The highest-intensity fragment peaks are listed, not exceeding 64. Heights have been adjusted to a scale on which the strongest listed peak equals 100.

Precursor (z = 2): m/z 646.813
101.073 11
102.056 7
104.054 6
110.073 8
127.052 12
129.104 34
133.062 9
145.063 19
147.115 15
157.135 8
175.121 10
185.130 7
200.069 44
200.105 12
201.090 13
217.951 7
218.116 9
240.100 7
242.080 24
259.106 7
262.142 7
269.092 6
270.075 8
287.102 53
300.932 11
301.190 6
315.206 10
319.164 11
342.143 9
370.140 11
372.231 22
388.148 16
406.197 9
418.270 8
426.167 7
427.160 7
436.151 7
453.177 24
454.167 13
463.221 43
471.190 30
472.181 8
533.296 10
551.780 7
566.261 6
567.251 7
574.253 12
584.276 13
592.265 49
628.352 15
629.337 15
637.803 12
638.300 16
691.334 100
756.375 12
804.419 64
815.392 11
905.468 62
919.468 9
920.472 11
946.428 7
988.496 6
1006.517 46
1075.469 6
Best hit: (cam)-DNTTIVEGSGDK [55%]; D(cam)NTTIVEGSGDK [15%]; something else [30%]
Positional isomers that this scan does not fully resolve.
Measured neutral mass: 1291.611 Da
Peak annotations, taking the likeliest candidate:
ion	m/z
imm(E)	102.056
y1-H2O	129.104
a1	145.063
y1	147.115
a2	259.106
y2	262.142
b2-H2O	269.092
b2-NH3	270.075
b2	287.102
y3	319.164
b3-H2O	370.140
b3	388.148
y4	406.197
y5	463.221
b4-H2O	471.190
y11-H2O^2	551.780
y6-H2O	574.253
b5-H2O	584.276
y6	592.265
precursor-H2O^2	637.803
precursor-NH3^2	638.300
y7	691.334
y8	804.419
y9	905.468
y10	1006.517

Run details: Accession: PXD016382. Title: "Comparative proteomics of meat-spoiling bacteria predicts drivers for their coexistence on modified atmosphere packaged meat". Recorded for this sample: material: bacterial cells; medium: meat simulation medium; time: exponential growth phase. The digest was prepared with trypsin. Instrument and fragmentation method: Q Exactive HF-X, HCD.